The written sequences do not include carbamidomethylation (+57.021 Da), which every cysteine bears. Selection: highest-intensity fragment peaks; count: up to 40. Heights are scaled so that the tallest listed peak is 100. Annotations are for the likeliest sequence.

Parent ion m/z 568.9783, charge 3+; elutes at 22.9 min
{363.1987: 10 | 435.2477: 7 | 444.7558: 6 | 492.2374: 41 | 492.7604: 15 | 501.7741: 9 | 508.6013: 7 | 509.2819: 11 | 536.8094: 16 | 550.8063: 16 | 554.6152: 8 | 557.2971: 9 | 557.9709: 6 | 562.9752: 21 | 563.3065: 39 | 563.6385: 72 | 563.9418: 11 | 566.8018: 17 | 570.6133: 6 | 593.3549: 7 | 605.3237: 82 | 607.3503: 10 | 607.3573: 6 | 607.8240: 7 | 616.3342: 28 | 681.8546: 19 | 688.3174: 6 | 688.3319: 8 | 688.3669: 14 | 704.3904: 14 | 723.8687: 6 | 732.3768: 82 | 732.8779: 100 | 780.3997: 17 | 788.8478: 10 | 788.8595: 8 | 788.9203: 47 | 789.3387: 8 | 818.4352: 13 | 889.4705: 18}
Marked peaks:
ion	m/z
y3 +TSR	363.1987
y4 +E	492.2374
y5 +L	605.3237
y6 +V	704.3904
y7 +N	818.4352
y8 +A	889.4705
y9++ +K	509.2819
y10++ +D	566.8018
y11++ +V	616.3342
y12++ +M	681.8546
y13++ +T	732.3768
y14++ +L	788.9203
b6	688.3669
b10++	550.8063
b11++ +L	607.3503
y11-NH3++	607.8240
y13-NH3++	723.8687
y14-NH3++	780.3997
b8-H2O++	435.2477
b9-NH3++	492.7604
p-H2O+++	562.9752
p-NH3+++	563.3065
p-NH3+++ isotope	563.6385
y13++ isotope	732.8779
Peptide call: KLTMVDKANVLETSR
Confidence in the match: 99%
Formula: C72H129N21O24S
Intensity explained: 84%
Bond coverage: 12 of 14
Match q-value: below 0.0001
Measured neutral mass: 1703.913 Da
Stretches of unproven order: T13-R15

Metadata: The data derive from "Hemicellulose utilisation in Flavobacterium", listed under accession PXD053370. The sample analysed here came from Flavobacterium sp. F52. Recorded for this sample: material: whole cells; medium: minimal A medium with glucose. The peptides result from digestion with trypsin. These spectra were measured on Orbitrap Fusion.